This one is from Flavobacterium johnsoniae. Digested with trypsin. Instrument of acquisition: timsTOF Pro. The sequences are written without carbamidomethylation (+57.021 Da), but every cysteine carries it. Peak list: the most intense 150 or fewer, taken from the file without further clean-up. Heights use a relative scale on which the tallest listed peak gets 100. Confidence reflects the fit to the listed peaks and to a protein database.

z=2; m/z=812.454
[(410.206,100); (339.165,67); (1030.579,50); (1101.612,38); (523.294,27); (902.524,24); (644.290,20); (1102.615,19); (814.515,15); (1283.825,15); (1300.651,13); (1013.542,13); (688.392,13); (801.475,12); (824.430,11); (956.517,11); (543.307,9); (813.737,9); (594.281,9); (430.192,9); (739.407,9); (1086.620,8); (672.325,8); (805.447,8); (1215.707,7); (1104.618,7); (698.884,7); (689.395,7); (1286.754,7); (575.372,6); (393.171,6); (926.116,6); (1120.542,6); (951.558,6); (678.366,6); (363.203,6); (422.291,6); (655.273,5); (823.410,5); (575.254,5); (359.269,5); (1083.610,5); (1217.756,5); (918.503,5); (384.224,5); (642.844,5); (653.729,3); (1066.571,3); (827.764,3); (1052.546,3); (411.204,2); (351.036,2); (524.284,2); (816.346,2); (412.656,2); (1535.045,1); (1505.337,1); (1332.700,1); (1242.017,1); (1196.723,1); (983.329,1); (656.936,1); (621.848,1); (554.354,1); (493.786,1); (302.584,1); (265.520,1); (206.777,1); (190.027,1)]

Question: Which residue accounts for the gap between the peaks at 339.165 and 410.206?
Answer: The gap amounts to 71.041; the matching residue is alanine (A) at residue mass 71.037.

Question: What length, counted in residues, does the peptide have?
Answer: 15 residues in total.

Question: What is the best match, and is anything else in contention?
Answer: (pyro)-QVQALAQTIDDVVLK
Conf.: 0.99

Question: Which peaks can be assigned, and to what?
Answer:
m/z 359.269: y3 +VLK
m/z 688.392: y6 +DDV
m/z 801.475: y7 +I
m/z 902.524: y8 +T
m/z 1030.579: y9 +Q
m/z 1101.612: y10 +A
m/z 339.165: b3 +(pyro)-QVQ
m/z 410.206: b4 +A
m/z 523.294: b5 +L
m/z 1013.542: y9-NH3
m/z 1083.610: y10-H2O
m/z 698.884: y13-NH3(2+)
m/z 393.171: b4-NH3
m/z 918.503: b9-H2O
m/z 384.224: internal QALA
m/z 689.395: y6 M+1
m/z 1102.615: y10 M+1

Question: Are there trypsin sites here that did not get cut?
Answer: No site was missed.